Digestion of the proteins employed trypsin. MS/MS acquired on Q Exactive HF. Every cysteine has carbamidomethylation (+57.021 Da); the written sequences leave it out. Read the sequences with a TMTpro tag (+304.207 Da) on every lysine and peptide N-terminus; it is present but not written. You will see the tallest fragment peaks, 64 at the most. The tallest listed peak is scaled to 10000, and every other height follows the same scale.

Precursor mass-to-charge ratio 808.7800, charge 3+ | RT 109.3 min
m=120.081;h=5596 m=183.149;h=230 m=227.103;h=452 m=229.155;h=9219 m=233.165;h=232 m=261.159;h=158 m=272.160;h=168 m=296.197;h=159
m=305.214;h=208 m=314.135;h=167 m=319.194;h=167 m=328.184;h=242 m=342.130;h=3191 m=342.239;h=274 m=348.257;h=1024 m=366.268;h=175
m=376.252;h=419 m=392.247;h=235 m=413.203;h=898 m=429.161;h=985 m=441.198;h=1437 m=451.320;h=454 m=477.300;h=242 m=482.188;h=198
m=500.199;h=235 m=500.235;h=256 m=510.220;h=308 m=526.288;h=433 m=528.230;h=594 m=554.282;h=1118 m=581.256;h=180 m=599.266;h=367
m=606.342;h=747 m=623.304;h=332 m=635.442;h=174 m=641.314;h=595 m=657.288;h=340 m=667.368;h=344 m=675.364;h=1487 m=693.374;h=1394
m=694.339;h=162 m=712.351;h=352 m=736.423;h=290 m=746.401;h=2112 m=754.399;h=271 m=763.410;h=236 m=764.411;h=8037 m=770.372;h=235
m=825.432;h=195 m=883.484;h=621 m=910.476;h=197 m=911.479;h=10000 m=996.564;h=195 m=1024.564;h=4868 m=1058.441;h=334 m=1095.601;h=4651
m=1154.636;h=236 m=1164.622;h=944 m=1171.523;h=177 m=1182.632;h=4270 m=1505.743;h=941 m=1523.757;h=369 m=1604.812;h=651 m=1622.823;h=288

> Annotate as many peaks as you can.
229.155 -> y2; 342.239 -> y3; 376.252 -> b1; 477.300 -> b2; 606.342 -> b3; 693.374 -> b4; 764.411 -> b5; 911.479 -> b6; 1024.564 -> b7; 1095.601 -> b8; 1182.632 -> b9; 1523.757 -> b12; 1622.823 -> b13; 675.364 -> b4-H2O; 746.401 -> b5-H2O; 1164.622 -> b9-H2O; 1505.743 -> b12-H2O; 1604.812 -> b13-H2O; 348.257 -> a1; 883.484 -> a6; 996.564 -> a7; 1154.636 -> a9; 227.103 -> PE internal; 233.165 -> FI-CO internal; 261.159 -> FI internal; 272.160 -> IAS internal; 314.135 -> SPE internal; 342.130 -> PED internal; 429.161 -> SPED internal; 441.198 -> PEDV internal; 554.282 -> PEDVL internal; 667.368 -> PEDVLI internal; 120.081 -> immonium F; 305.214 -> whole tag

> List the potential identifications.
ATESAFIASPEDVLISFLPL [high]

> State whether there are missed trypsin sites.
No.

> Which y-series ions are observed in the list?
y2 and y3.